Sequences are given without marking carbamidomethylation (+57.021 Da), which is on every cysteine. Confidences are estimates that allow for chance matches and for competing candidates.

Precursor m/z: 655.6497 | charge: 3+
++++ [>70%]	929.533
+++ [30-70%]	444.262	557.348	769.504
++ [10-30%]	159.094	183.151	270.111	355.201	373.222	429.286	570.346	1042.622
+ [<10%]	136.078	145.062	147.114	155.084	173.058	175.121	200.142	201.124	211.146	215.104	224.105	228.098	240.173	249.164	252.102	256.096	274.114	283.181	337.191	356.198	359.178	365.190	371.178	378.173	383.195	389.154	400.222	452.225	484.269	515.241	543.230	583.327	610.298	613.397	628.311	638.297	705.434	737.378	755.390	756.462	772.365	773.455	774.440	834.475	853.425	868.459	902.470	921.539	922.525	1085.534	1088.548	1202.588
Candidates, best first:
  DGTMNLMNWECAIPGKK: 70%
Matched peaks: 147.114 y1, 429.286 y4, 613.397 y6, 902.470 y8, 1088.548 y9, 1202.588 y10, 173.058 b2, 772.365 y13-NH3++, 145.062 a2, 159.094 W immonium

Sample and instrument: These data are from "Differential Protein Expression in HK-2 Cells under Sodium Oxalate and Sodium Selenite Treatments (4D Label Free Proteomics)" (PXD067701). Sample species: Homo sapiens. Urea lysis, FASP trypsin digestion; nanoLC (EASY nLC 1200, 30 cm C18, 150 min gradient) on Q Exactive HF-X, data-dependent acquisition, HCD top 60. Experimental condition: strain: HK-2; material: cells. Digest: trypsin. Fragmentation = HCD.